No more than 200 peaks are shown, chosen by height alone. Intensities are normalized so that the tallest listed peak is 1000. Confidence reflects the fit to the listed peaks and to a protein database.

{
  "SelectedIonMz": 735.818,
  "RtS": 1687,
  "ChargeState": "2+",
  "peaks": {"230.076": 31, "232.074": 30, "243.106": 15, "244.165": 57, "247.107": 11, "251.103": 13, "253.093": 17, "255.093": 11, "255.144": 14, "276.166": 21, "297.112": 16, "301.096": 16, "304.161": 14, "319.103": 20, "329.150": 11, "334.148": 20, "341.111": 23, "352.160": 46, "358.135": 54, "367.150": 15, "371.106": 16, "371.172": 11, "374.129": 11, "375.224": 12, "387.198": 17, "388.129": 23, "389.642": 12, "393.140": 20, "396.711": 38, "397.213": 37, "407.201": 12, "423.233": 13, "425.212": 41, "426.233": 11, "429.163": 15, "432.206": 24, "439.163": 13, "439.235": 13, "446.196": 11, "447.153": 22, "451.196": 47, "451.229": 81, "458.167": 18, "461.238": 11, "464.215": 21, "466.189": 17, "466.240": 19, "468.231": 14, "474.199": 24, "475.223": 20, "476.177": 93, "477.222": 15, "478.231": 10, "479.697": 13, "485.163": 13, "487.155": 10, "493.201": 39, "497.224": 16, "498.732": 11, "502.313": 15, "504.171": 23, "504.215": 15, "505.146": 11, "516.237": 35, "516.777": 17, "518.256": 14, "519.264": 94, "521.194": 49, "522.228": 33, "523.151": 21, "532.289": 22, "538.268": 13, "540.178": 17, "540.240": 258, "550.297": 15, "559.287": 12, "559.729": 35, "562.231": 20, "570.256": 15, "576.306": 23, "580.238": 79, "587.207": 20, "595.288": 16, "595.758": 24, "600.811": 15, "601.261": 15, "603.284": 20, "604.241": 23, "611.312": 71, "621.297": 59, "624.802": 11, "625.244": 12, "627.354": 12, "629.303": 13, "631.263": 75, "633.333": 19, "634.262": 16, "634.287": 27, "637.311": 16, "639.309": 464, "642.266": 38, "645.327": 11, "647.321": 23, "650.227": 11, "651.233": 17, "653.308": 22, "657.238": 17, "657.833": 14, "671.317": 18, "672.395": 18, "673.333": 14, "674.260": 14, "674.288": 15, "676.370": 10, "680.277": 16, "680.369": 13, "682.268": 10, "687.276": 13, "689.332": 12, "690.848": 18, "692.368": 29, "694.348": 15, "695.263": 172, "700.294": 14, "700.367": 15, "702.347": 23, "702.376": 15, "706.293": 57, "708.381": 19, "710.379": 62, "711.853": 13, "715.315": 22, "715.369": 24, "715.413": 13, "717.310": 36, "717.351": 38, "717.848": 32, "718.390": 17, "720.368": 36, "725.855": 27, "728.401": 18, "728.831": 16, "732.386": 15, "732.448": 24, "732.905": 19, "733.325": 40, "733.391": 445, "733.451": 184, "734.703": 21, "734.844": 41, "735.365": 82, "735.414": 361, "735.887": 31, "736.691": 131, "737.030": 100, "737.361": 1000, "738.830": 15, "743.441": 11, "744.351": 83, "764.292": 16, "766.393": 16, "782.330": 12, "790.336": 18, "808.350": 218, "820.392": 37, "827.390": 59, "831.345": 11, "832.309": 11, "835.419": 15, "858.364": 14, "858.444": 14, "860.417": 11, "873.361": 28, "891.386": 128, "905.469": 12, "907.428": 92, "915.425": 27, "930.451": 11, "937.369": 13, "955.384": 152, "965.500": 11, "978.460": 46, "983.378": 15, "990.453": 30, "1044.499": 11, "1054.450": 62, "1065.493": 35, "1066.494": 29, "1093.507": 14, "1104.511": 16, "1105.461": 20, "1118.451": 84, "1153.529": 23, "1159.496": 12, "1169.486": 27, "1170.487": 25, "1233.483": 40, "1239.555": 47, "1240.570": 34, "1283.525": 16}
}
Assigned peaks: 276.166 = y2 +TR, 519.264 = y4 +GW, 634.287 = y5 +N[Deamidated], 820.392 = y7 +SV, 907.428 = y8 +S, 978.460 = y9 +A, 1065.493 = y10 +S, 1239.555 = y12 +SS, 232.074 = b2 +C[Carbamidomethyl]A, 319.103 = b3 +S, 651.233 = b7, 301.096 = b3-H2O, 388.129 = b4-H2O, 1066.494 = y10 13C
Putative peptide: C[Carbamidomethyl]ASSSASSVN[Deamidated]GWTR
Estimated probability: 90%
Formula: C58H91N19O24S; Share of listed intensity explained: 6%; Precursor neutral mass: 1469.621 Da; Order not shown by the fragments: C1-A2, S8-V9, G11-W12, T13-R14

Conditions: The sample was taken from Arabidopsis thaliana. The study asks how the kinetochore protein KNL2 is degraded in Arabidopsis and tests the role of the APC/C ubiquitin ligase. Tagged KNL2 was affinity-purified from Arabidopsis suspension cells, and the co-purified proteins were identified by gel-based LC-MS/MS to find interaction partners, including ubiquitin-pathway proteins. Recorded for this sample: extract: IgG bead affinity purification, in-gel tryptic digest. Digestion enzyme: trypsin. Mass spectrometer: maXis.